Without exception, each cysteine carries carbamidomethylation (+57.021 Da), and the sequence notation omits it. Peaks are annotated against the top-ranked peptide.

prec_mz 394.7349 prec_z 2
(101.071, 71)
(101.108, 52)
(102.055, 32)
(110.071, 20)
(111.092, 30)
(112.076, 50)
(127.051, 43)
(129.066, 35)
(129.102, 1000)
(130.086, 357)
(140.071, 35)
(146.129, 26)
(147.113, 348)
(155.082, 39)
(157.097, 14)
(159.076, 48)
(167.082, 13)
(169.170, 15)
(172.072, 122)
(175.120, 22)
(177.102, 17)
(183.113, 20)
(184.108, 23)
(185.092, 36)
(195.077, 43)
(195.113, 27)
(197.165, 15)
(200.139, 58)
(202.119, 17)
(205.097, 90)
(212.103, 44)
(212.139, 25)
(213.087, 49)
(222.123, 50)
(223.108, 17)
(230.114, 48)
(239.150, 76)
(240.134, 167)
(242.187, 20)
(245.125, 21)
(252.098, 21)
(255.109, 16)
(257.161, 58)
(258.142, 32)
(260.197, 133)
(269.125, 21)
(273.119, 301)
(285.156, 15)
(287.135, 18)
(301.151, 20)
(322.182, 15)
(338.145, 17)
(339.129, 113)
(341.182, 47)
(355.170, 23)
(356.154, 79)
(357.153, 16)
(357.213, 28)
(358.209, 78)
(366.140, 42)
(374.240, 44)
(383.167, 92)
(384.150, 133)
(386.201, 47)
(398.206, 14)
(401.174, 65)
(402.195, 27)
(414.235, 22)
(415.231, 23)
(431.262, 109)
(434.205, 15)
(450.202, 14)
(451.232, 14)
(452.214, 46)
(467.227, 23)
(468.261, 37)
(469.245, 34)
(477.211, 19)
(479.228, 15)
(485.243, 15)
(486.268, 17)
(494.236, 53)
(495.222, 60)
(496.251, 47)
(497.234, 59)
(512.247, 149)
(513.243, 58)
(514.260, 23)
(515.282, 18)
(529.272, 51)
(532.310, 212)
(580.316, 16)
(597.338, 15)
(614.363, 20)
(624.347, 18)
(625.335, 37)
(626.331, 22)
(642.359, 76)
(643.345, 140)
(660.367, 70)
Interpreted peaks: 101.071: imm Q, 101.108: a(1)+, 129.102: y(1)-H2O+, 130.086: y(1)-NH3+, 147.113: y(1)+, 239.150: b(2)-H2O+, 240.134: b(2)-NH3+, 242.187: y(2)-H2O+, 255.109: int(TGN-H2O), 257.161: b(2)+, 258.142: y(5)-NH3++, 260.197: y(2)+, 269.125: int(QTG-H2O), 273.119: int(TGN), 285.156: int(GNI), 287.135: int(QTG), 341.182: b(3)-NH3+, 357.213: y(3)-NH3+, 358.209: b(3)+, 374.240: y(3)+, 386.201: int(TGNI), 398.206: b(4)-NH3+, 414.235: y(4)-NH3+, 415.231: b(4)+, 431.262: y(4)+, 512.247: b(5)-NH3+, 515.282: y(5)-NH3+, 529.272: b(5)+, 532.310: y(5)+, 614.363: a(6)+, 624.347: b(6)-H2O+, 625.335: b(6)-NH3+, 642.359: b(6)+, 643.345: y(6)-NH3+, 660.367: y(6)+
Call: KQTGNIK, confident
Modified residues: none | Elemental formula: C33H61N11O11 | Backbone bonds with an ion: 6 of 6 | Protein: Apolipophorins (apolpp, Q9V496) | Precursor neutral mass: 787.455 Da

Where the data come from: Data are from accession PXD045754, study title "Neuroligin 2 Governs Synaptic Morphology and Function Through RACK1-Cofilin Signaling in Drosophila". organism=Drosophila melanogaster. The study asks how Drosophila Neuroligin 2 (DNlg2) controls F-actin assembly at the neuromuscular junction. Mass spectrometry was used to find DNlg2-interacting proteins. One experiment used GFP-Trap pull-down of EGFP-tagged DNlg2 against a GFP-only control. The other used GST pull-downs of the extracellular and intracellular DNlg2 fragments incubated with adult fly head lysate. The sample: extract: affinity pull-down. Cleaved with trypsin. Which instrument and fragmentation? Q Exactive and HCD.